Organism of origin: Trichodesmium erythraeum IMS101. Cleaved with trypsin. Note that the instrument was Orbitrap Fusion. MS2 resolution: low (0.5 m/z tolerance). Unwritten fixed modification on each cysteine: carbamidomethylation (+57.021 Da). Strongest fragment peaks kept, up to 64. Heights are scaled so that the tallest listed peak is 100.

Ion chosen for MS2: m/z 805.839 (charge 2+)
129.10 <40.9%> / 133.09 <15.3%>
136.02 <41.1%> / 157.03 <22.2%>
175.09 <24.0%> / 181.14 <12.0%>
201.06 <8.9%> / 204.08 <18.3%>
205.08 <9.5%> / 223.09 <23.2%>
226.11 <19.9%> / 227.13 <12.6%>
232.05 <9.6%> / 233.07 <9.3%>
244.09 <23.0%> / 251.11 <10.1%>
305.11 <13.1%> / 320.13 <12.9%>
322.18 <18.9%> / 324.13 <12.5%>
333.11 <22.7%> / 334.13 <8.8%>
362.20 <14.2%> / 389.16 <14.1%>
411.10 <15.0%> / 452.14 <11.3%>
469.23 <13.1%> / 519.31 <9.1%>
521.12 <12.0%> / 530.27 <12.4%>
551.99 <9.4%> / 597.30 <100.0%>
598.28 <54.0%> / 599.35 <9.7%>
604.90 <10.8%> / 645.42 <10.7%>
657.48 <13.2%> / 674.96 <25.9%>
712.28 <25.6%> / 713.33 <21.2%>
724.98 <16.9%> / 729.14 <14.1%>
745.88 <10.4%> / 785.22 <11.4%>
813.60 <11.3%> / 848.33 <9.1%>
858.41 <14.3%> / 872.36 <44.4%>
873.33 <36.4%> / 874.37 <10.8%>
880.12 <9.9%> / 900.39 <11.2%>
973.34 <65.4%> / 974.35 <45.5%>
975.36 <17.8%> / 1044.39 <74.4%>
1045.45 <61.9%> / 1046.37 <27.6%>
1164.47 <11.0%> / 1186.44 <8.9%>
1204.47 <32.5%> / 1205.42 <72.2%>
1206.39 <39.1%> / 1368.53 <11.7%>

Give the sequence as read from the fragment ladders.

From precursor m/z 805.839 and charge 2+, the neutral mass comes to 1609.663 Da.

y series (read from the C-terminus; start 19.018, water plus a proton):
y1 175.09: +156.07 = R
y2 322.18: +147.09 = F
y3 469.23: +147.05 = F
y? 597.30: +128.07 = perhaps K/Q, or A + G (order unknown)
y? 712.28: +114.98 = D
y? 872.36: +160.08 = C(+57.02)
y? 973.34: +100.98 = T
y? 1044.39: +71.05 = A
y? 1204.47: +160.08 = C(+57.02)
From the last y ion up to MH+: 406.20 = residues not identified by this step

The b series goes from the N-terminus, and its starting value is a proton (1.007):
b? 157.03: +156.02 = perhaps R, or G + V (order unknown)
b? 244.09: +87.06 = S

Across the two ladders, b 244.09 to the complement of y 1204.47: 163.12 = Y

Result: <gap 156.02>SYCATCD<gap 128.07>FFR, incomplete where a mass is shown.

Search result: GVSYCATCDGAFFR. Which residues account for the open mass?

156.02 = GV (calculated 156.090)
128.07 = GA (calculated 128.059)
Calculated mass 1609.665 Da; observed 1609.663 Da.

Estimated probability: 99%
Explained peaks: 129.10 a2 | 136.02 imm. Y | 157.03 b2 | 175.09 y1 | 226.11 b3-18 | 244.09 b3 | 305.11 y2-17 | 322.18 y2 | 389.16 b4-18 | 469.23 y3 | 597.30 y5 | 712.28 y6 | 872.36 y7 | 973.34 y8 | 974.35 y8+i | 1044.39 y9 | 1045.45 y9+i | 1186.44 y10-18 | 1204.47 y10